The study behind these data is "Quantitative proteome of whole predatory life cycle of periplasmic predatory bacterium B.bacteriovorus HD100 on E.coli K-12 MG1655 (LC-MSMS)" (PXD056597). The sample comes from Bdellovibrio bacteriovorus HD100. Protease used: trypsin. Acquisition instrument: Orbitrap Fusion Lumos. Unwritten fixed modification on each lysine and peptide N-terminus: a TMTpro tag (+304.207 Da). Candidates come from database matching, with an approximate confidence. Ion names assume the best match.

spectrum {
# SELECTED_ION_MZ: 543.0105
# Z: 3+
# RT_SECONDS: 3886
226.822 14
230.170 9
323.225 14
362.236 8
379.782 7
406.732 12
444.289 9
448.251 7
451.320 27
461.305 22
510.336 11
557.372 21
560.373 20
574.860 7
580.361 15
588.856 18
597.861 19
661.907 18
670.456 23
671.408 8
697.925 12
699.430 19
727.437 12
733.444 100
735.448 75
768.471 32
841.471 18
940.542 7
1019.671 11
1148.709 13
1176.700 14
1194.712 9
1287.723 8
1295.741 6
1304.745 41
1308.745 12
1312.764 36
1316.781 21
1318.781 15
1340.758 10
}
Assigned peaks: 451.320 -> y1 | 580.361 -> y2 | 727.437 -> y3 | 841.471 -> y5 | 940.542 -> y6 | 1176.700 -> b8 | 588.856 -> b8²⁺ | 1148.709 -> y8-H2O | 574.860 -> y8-H2O²⁺ | 557.372 -> b2-NH3 | 670.456 -> b3-NH3
Best candidate: RLIVGGFEK
ID confidence: 99%
Chemical formula: C63[13C]14H129N15[15N]4O18
Error: -1.1 ppm
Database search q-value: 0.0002
Neutral mass: 1626.010 Da
Order not fixed by the main ion series: R1-I3